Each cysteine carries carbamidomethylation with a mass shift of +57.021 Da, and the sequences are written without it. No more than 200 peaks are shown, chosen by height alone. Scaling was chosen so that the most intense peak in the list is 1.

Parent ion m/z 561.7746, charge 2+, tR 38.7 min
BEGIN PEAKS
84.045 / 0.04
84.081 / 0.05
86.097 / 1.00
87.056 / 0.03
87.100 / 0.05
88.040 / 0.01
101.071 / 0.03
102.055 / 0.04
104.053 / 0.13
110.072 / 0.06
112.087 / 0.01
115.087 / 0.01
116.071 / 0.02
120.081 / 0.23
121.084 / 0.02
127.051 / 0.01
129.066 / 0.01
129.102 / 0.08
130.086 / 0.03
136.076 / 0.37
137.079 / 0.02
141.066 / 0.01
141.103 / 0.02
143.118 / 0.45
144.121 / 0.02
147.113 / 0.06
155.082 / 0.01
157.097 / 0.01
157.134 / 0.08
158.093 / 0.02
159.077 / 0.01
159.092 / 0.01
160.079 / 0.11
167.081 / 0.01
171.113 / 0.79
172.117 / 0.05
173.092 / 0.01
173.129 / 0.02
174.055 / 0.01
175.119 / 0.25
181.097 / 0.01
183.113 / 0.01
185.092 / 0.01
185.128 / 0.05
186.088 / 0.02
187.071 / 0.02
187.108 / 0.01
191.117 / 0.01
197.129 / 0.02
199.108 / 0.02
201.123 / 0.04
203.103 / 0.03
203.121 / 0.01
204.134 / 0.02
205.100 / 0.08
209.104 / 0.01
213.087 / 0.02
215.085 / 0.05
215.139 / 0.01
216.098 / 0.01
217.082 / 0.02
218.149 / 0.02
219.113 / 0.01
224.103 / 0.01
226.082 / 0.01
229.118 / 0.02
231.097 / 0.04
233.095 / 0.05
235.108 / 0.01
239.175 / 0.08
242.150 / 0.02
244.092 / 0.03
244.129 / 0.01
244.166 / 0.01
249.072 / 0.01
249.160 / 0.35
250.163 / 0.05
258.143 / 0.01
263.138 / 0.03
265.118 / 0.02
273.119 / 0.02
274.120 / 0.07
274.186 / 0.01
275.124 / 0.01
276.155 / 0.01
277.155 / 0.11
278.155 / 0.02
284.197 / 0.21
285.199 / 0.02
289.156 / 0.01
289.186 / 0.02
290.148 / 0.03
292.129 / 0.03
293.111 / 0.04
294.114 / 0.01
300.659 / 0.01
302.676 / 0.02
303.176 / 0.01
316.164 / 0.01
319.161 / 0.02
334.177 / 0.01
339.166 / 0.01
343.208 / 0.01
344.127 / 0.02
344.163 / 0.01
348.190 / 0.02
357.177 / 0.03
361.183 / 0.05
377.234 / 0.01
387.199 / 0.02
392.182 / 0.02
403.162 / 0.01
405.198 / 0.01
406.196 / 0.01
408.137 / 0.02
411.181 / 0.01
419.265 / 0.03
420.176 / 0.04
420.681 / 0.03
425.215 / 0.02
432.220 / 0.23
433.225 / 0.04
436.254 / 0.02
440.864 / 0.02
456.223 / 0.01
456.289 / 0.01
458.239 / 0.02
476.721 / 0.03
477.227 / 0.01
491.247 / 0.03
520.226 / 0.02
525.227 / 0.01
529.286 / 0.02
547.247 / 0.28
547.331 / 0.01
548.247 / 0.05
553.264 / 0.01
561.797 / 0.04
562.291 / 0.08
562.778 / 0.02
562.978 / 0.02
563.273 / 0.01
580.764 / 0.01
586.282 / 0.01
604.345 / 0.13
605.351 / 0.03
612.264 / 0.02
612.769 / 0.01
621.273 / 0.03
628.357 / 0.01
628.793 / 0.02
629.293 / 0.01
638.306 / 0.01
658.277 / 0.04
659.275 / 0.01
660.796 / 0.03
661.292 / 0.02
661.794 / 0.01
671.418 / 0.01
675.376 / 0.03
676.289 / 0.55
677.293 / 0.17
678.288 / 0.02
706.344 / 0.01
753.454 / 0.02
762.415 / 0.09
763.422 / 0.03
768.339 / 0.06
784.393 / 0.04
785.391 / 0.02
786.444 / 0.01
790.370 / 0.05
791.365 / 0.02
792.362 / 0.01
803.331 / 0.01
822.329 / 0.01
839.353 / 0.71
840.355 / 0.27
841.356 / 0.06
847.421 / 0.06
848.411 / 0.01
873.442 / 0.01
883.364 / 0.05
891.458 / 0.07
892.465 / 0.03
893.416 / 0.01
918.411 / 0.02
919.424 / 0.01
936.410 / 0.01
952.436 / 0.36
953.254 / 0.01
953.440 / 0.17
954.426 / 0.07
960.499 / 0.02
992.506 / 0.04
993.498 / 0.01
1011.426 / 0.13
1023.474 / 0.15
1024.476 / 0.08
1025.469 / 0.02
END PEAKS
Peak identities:
ion	m/z
y1+ +R	175.119
y2+ +D	290.148
y3+ +A	361.183
y4+ +A	432.220
y5+ +D	547.247
y6+ +E	676.289
y7+ +Y	839.353
y7++	420.176
y8+ +L	952.436
y8++	476.721
y9+ +A	1023.474
b2+ +VA	171.113
b3+ +L	284.197
y1-NH3+	158.093
y2-NH3+	273.119
y6-H2O+	658.277
y7-NH3+	822.329
a2+	143.118
p-NH3++	553.264
int. AL-CO	157.134
int. DA-CO	159.077
int. AL	185.128
int. DA	187.071
int. LY-CO	249.160
int. YE-CO	265.118
int. LY	277.155
int. YE	293.111
int. ALY	348.190
int. LYE	406.196
int. YED	408.137
Imm-E-H2O	84.045
Imm-L/I	86.097
Imm-D	88.040
Imm-E	102.055
Imm-R-NH3	112.087
Imm-Y	136.076
Imm-L/I 13C	87.100
Imm-Y 13C	137.079
a2+ 13C	144.121
b2+ 13C	172.117
int. LY-CO 13C	250.163
int. LY 13C	278.155
b3+ 13C	285.199
int. YE 13C	294.114
y7++ 13C	420.681
y4+ 13C	433.225
y8++ 13C	477.227
y5+ 13C	548.247
y6-H2O+ 13C	659.275
y6+ 13C	677.293
y7+ 13C	840.355
y7+ 13C2	841.356
y8+ 13C	953.440
y9+ 13C	1024.476
Putative IDs:
1. VALYEDAADR (prob. 0.99)
Modifications: none
Formula: C48H75N13O18
Theoretical neutral mass: 1121.5353 Da
Precursor error: -0.6 ppm
Source protein: Glutamate--tRNA ligase (gltX, A0ABX6EJR6)
Location: 79-88

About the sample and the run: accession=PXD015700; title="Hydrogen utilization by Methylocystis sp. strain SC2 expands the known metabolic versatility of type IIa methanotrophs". Sample from Methylocystis hydrogenophila. Recorded for this sample: strain: SC2; material: cells. The protease here was trypsin. The instrument used was Q Exactive.